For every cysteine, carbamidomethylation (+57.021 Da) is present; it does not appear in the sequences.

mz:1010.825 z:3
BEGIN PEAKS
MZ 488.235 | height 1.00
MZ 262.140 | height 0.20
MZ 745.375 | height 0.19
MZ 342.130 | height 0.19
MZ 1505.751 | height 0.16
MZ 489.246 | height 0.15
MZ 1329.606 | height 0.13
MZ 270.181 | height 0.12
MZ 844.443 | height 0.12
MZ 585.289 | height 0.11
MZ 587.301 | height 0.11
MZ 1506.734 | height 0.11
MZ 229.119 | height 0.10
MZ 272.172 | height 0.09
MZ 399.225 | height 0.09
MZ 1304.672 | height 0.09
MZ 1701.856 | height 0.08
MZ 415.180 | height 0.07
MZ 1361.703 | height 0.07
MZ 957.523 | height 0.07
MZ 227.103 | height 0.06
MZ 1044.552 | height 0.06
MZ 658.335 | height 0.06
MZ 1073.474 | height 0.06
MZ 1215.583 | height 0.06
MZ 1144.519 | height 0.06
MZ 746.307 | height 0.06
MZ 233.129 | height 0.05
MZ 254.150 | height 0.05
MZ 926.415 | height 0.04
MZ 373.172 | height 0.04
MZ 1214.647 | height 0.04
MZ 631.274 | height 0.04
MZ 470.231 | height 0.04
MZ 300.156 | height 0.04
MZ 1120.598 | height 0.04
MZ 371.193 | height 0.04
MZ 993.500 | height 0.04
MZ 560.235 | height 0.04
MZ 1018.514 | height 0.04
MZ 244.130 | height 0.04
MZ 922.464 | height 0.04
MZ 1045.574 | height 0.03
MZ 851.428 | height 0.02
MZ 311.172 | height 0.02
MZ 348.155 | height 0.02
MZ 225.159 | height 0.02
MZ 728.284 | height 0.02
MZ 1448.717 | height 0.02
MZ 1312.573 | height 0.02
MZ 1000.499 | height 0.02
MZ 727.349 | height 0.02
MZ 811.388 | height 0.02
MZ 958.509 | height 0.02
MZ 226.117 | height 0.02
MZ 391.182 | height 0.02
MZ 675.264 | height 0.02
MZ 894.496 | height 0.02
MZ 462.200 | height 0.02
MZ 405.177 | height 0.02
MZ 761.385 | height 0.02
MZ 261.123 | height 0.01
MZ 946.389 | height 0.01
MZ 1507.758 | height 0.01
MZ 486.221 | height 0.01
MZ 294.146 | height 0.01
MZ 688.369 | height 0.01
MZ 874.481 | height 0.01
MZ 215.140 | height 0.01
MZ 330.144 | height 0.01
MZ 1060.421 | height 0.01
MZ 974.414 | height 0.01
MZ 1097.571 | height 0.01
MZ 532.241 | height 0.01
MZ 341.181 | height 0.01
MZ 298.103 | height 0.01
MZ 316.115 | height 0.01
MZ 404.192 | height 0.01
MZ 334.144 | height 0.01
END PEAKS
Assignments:
y2 262.140
y3 391.182
y4 488.235
y5 587.301
y6 658.335
y7 745.375
y8 844.443
y9 957.523
y10 1044.552
y12 1304.672
y13 1361.703
y14 1448.717
y15 1505.751
y17 1701.856
y17++ 851.428
b3 270.181
b4 399.225
b6 585.289
b8 811.388
b9 926.415
b10 1073.474
b11 1144.519
b13 1329.606
y2-H2O 244.130
y3-H2O 373.172
y4-H2O 470.231
b13-NH3 1312.573
internal-PE 227.103
internal-VE 229.119
internal-PY-CO 233.129
internal-PVG 254.150
internal-PY 261.123
internal-EAD-H2O 298.103
internal-VEA 300.156
internal-NPV 311.172
internal-EAD 316.115
internal-PYS-H2O 330.144
internal-PVGS 341.181
internal-DPE 342.130
internal-PYS 348.155
internal-FAAN 404.192
internal-DFAA 405.177
internal-VEAD 415.180
internal-PEDFA 560.235
internal-PEDFAA 631.274
Top hit: AVVEADPEDFAANPVGSGPYSLVSAVPEDK
Estimated confidence: very high
Theoretical neutral mass: 3029.4506 Da
Intensity explained: 78%
Bond coverage: 21 of 29
Observed mass: 3029.453 Da

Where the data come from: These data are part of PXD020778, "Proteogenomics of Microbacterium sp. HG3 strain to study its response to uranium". Source organism: Microbacterium sp. The sample: strain: HG3. The proteins were cleaved with trypsin. The instrument used was Q Exactive HF.